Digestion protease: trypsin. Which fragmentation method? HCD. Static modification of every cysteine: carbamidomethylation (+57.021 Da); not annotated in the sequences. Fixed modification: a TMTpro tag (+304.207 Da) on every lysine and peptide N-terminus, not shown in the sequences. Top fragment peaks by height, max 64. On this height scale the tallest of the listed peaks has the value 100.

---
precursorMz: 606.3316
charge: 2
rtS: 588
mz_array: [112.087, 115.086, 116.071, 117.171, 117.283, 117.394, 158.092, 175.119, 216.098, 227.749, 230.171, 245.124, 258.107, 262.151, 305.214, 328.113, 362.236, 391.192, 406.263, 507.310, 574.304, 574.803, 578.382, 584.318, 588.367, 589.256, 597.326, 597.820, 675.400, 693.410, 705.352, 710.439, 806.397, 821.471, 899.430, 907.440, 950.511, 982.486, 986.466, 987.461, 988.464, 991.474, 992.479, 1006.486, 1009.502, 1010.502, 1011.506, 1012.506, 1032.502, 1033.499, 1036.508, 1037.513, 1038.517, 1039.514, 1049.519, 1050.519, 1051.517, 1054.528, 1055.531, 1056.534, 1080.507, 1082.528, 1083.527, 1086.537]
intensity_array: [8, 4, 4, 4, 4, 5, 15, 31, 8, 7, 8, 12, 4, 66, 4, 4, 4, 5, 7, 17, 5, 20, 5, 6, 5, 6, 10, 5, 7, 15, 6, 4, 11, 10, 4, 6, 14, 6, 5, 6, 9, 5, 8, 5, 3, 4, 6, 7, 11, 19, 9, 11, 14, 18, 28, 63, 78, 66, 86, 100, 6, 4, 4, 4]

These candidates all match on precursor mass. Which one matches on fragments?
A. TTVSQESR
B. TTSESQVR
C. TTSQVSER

Pick A, TTVSQESR. Matched b and y ion counts: 10 for A, 5 for B and 7 for C.

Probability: 0.99
Fragment assignments:
112.087	imm(R-NH3)
158.092	y1-NH3
175.119	y1
245.124	y2-NH3
262.151	y2
305.214	whole tag
391.192	y3
406.263	b1
507.310	b2
578.382	a3
588.367	b3-H2O
589.256	y5-NH3
597.326	prec-H2O^2
597.820	prec-NH3^2
675.400	b4-H2O
693.410	b4
705.352	y6
806.397	y7
821.471	b5
950.511	b6